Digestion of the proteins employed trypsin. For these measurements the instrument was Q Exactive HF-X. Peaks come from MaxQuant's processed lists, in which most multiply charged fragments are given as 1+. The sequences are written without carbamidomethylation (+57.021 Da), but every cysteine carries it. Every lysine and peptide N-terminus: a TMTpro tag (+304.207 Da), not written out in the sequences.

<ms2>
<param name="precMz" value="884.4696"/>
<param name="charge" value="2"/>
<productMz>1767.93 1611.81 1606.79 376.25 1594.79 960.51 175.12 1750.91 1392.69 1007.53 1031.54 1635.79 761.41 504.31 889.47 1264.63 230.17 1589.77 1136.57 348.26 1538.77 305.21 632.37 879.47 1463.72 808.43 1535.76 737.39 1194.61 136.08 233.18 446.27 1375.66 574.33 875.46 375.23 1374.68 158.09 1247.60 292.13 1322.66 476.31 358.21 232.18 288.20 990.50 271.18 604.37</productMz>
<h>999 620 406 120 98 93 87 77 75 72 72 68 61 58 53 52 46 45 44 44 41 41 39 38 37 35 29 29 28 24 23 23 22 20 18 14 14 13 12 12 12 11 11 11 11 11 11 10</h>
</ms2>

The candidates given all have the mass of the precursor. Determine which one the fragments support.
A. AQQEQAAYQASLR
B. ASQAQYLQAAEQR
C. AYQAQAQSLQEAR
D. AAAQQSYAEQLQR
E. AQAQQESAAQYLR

Answer: A

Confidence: confident, 99%
What each peak is: y1 = 175.12, y2 = 288.20, y3 = 375.23, y4 = 446.27, y5 = 574.33, y6 = 737.39, y7 = 808.43, y8 = 879.47, y9 = 1007.53, y10 = 1136.57, y11 = 1264.63, y12 = 1392.69, b1 = 376.25, b2 = 504.31, b3 = 632.37, b4 = 761.41, b5 = 889.47, b6 = 960.51, b7 = 1031.54, b8 = 1194.61, b9 = 1322.66, y1-NH3 = 158.09, y2-NH3 = 271.18, y3-NH3 = 358.21, y9-NH3 = 990.50, y11-NH3 = 1247.60, y12-H2O = 1374.68, y12-NH3 = 1375.66, a1 = 348.26, a2 = 476.31, a3 = 604.37, p-H2O 2+ = 875.46, p = 1767.93, immonium Y = 136.08, intact tag = 305.21